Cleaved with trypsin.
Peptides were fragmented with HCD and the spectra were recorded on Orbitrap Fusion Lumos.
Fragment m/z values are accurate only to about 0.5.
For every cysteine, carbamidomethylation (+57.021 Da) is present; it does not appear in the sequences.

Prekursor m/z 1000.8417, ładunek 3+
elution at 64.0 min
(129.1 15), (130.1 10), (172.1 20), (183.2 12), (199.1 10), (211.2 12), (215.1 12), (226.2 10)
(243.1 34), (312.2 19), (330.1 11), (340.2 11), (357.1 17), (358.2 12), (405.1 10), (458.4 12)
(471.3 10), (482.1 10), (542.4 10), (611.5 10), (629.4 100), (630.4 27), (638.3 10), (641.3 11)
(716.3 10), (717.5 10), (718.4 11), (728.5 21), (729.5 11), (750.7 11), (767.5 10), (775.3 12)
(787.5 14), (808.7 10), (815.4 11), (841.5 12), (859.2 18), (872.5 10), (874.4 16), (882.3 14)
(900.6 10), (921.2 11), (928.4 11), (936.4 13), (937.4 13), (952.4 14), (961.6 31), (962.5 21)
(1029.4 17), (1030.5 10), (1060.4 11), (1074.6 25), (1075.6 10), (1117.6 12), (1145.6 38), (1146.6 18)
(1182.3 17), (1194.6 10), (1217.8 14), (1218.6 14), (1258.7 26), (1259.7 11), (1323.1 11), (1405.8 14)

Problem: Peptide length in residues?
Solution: Length: 29 residues.

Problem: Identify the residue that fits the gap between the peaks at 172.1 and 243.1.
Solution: Observed difference: 71.0. Matching residue: alanine (A). Residue mass: 71.0.

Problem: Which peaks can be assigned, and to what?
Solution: 787.5: y7, 874.4: y8, 961.6: y9, 1074.6: y10, 1145.6: y11, 1258.7: y12, 1405.8: y13, 808.7: y15^2, 859.2: y16^2, 1117.6: y21^2, 1182.3: y22^2, 1217.8: y23^2, 172.1: b2, 243.1: b3, 357.1: b4, 638.3: b7, 767.5: b8, 928.4: b18^2, 129.1: y1-H2O, 471.3: y4-NH3, 215.1: a3, 882.3: b9 or y25^3, 962.5: y9+i, 1075.6: y10+i, 1146.6: y11+i, 1259.7: y12+i

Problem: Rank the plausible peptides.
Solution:
* NGANPLAEDDTGETPLFIAISSGNKEIVK	very high, 99%